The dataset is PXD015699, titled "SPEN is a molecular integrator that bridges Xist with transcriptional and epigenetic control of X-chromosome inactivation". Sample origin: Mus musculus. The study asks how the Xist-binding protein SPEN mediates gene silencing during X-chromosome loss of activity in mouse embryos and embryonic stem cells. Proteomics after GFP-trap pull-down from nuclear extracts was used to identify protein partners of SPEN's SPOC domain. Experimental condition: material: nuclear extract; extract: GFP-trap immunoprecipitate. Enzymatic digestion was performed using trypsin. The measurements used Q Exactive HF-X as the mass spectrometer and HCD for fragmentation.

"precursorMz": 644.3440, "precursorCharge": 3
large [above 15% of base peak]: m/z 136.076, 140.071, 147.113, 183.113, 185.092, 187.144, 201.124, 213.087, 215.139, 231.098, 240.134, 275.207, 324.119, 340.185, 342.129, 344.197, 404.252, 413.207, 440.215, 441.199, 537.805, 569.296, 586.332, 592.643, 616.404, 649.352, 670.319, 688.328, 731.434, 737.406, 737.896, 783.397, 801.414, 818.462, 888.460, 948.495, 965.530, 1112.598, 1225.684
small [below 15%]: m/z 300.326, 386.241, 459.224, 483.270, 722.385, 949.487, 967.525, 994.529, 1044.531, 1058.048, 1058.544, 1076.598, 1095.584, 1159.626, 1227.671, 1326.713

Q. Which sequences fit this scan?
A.
  QTEVFTLFFSDVLEKK: 0.99

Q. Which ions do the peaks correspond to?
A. y1 (147.113), y2 (275.207), y3 (404.252), y5 (616.404), y6 (731.434), y7 (818.462), y8 (965.530), y8 2+ (483.270), y9 (1112.598), y10 (1225.684), y12 2+ (737.406), y3-H2O (386.241), y9-NH3 (1095.584), b2-NH3 (213.087), b3-NH3 (342.129), b4-H2O (440.215), b4-NH3 (441.199), b6-H2O (688.328), b7-H2O (801.414), internal-TL-CO (187.144), internal-TL (215.139), internal-TE (231.098)

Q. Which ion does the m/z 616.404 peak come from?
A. The peak at m/z 616.404 is y5: the last 5 residues (VLEKK), charge 1+.